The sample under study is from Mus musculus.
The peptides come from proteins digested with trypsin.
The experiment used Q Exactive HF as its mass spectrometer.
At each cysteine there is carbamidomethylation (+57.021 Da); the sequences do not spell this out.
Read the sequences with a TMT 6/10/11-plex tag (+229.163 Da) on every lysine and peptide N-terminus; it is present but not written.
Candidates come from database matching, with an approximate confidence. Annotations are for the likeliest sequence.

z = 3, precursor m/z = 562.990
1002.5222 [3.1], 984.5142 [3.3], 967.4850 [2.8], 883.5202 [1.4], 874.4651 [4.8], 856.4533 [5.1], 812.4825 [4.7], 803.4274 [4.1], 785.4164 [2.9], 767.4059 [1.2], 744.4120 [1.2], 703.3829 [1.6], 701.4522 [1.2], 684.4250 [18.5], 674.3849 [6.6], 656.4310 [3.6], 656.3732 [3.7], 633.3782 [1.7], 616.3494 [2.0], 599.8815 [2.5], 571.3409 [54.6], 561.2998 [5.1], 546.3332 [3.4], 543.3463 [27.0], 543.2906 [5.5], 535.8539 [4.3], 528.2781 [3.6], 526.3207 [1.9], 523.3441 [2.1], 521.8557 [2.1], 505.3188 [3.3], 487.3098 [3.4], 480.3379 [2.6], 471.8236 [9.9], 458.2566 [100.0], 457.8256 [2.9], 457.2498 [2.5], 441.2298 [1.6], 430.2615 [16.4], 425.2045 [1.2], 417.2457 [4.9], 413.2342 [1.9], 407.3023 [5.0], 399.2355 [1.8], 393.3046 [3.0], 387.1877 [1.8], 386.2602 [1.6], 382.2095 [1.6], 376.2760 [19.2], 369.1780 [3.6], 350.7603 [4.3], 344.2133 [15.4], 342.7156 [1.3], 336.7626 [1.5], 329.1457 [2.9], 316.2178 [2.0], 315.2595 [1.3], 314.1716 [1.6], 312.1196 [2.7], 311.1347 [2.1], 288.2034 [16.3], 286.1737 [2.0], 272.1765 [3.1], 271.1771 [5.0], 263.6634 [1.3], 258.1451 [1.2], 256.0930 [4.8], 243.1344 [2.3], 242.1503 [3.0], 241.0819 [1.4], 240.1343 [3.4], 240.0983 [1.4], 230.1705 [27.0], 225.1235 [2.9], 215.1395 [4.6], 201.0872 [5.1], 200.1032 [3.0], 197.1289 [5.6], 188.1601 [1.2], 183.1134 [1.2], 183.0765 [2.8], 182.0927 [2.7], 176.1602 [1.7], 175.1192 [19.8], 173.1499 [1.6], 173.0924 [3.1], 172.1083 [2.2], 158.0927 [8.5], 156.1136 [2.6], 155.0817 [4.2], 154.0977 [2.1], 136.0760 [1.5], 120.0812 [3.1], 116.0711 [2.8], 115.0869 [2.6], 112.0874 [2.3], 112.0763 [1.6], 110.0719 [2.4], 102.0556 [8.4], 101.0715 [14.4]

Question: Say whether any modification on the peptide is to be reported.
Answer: No modifications to list.

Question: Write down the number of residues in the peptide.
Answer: Length: 12 residues.

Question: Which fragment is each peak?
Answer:
y1-NH3	158.0927
y1	175.1192
b2-NH3^2	242.1503
b3^2	286.1737
a1	316.2178
b4^2	342.7156
b1	344.2133
y4-H2O	543.2906
a3	543.3463
y4	561.2998
b3	571.3409
y5-H2O	656.3732
a4	656.4310
y5	674.3849
b4	684.4250
y6-H2O	785.4164
y6	803.4274
y7-H2O	856.4533
y7	874.4651

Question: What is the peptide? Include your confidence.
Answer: NRALEAELERTR [almost certain, 99%]

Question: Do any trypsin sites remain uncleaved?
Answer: No cut occurred after R2 and R10, so the count is 2.

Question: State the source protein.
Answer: Centrosomal protein of 89 kDa (Cep89, Q9CZX2), residues 563 to 574.

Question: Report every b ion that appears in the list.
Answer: b1, b3 and b4.